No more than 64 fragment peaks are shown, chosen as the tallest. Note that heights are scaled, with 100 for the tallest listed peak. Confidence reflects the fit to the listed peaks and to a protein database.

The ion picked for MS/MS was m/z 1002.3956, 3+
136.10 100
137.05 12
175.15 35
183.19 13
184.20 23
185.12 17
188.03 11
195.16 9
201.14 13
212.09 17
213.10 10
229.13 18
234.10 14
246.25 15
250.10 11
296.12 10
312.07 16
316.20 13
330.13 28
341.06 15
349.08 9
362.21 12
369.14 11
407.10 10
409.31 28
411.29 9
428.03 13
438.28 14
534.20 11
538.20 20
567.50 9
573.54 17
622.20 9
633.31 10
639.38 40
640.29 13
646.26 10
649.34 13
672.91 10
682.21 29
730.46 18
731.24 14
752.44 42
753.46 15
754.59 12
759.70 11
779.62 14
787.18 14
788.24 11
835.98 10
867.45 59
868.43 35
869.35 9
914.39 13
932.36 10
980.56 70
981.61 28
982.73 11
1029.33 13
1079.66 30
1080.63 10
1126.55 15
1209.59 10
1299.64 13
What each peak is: Imm-Y (136.10), y8 (980.56), y7 (867.45), y6 (752.44), y5 (639.38), y7 isotope (868.43), y1 (175.15), y9 (1079.66), y8 isotope (981.61), y3 (409.31), a2 (184.20), y4 (538.20), y2-NH3 (229.13), b2 (212.09), y2 (246.25), y6 isotope (753.46), b6 (649.34), y5 isotope (640.29), b5 (534.20), y9 isotope (1080.63), b2-NH3 (195.16)
Interpretation: NPPPQDYES(ph)DDES(ph)YEVLDLTEYAR
P(correct): 0.65
Other contenders: NPPPQDYESDDES(ph)Y(ph)EVLDLTEYAR (0.10); NPPPQDYES(ph)DDESY(ph)EVLDLTEYAR (0.10); NPPPQDY(ph)ESDDES(ph)YEVLDLTEYAR (0.05)
Source protein: FUN14 domain-containing protein 1 (Fundc1, Q9DB70)
Protein positions: 5-28
Taxon: Mus musculus

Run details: The sample originates from Mus musculus. The experiment used Orbitrap Fusion Lumos as its mass spectrometer. Low-resolution MS/MS; allow 0.5 m/z on fragment masses.